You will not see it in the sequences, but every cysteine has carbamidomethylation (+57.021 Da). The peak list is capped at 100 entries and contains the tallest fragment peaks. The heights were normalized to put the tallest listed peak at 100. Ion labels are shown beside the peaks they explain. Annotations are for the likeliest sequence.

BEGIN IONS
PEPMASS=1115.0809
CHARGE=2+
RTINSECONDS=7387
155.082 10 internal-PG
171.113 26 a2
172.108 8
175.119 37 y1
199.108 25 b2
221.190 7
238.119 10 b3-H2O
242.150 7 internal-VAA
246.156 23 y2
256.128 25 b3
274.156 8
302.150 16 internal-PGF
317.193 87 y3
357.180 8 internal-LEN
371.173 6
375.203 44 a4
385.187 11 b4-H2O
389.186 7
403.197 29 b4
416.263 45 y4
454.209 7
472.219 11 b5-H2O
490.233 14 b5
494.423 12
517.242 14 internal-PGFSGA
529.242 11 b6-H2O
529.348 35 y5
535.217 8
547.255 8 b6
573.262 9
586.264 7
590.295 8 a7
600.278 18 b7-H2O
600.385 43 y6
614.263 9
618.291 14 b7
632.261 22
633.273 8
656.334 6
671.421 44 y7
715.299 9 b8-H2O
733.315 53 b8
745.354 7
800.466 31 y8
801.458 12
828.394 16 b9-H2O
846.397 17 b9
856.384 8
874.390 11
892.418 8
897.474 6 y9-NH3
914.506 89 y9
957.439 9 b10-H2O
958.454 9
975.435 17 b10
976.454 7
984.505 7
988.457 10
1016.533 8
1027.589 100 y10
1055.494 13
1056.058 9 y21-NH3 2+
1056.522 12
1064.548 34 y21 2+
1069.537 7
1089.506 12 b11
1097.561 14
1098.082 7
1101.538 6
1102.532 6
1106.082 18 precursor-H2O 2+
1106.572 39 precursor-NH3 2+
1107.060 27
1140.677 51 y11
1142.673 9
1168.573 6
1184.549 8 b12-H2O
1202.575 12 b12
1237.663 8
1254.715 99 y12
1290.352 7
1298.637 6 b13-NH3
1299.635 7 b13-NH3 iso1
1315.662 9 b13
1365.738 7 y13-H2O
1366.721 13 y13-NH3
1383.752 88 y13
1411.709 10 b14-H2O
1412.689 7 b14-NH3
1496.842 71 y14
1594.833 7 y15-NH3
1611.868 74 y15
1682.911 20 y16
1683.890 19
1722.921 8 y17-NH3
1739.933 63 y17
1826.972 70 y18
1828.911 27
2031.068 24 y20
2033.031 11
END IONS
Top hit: TPGFSGADLENLLNEAALVAAR (secure, 99%)
Calculated monoisotopic mass: 2228.1437 Da; Precursor error: +1.6 ppm; Share of listed intensity explained: 82%; Bond coverage: 21 of 21; Source protein: ATP-dependent zinc metalloprotease FtsH (ftsH, A0ABN3ZFS3); Neutral mass: 2228.147 Da; Order not fixed by the main ion series: none

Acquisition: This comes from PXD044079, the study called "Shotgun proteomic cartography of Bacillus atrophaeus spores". This sample is of Bacillus atrophaeus ATCC 9372 origin. Proteins were proteolysed with trypsin. MS instrument: Q Exactive HF.